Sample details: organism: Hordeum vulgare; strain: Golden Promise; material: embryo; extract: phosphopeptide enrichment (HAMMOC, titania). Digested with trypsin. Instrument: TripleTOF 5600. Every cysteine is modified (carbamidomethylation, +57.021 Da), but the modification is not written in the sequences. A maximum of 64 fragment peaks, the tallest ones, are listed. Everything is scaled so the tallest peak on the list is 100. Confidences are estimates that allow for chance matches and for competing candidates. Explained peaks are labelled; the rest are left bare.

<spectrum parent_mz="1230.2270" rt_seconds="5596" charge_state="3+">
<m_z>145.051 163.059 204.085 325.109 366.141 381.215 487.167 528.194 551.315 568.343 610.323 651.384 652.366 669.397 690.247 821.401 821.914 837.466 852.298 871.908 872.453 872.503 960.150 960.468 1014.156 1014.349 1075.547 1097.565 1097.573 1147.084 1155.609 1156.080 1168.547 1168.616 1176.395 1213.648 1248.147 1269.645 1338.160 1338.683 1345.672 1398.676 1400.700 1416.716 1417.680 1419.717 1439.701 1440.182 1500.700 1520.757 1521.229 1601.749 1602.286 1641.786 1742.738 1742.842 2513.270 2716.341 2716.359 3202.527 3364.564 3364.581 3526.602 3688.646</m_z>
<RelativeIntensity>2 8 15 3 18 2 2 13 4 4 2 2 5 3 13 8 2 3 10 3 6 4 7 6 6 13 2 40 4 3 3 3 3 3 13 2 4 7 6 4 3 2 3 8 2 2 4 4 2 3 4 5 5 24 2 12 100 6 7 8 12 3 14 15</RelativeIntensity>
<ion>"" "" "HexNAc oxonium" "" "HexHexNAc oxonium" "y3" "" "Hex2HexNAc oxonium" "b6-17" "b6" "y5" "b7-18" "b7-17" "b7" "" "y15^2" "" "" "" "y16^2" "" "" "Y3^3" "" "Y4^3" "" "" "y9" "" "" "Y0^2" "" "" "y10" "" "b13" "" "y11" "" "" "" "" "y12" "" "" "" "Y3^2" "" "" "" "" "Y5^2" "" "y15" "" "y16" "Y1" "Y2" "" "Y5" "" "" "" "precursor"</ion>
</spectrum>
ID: VAVAN[+1378.4757]ITPGSMTAPYLNTQSFK [90%]
Modified residues: an N-glycan of composition HexNAc2Hex6 on N5
Chemical formula: C155H250N28O72S
Backbone bonds with an ion: 8 of 21
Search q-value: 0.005
Observed mass: 3687.659 Da
Order not shown by the fragments: V1-I6, P8-S10, P14-N17, T18-Q19, S20-K22